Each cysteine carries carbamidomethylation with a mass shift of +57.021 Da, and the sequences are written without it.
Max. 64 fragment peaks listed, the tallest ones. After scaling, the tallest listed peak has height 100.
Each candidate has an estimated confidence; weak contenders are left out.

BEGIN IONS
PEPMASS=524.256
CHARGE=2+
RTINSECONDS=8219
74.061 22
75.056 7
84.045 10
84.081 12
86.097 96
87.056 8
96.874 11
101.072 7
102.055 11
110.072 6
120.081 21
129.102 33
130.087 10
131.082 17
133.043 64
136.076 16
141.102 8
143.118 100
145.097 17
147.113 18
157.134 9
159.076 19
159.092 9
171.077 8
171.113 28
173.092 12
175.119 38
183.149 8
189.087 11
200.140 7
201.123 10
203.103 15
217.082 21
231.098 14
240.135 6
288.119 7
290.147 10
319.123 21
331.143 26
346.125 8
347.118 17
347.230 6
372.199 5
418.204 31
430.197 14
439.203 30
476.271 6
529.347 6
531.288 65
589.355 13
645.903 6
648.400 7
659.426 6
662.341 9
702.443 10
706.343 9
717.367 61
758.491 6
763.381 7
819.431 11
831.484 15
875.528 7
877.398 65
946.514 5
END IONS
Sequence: GICWLQDR
Estimated probability: 0.99
PTMs: only the fixed ones
Formula: C45H70N14O13S
Cleavages seen: 6 of 7
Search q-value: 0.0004
Residues the ladder does not order: G1-I2
Peak assignments: 84.045: Imm-Q-NH3, 86.097: Imm-L/I, 101.072: Imm-Q, 133.043: Imm-C(cam), 143.118: a2, 159.092: Imm-W, 171.113: b2, 175.119: y1, 290.147: y2, 319.123: int(CW-CO), 331.143: b3, 347.118: int(CW), 418.204: y3, 430.197: y6-H2O++, 439.203: y6++, 531.288: y4, 717.367: y5, 877.398: y6

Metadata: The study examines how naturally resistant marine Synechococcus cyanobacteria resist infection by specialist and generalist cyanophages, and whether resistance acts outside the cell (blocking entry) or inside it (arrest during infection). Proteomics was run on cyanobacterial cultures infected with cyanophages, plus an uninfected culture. Sample details: organism: Synechococcus; treatment: cyanophage infection. Protease for the digest: trypsin. Instrument and fragmentation method: Q Exactive, HCD.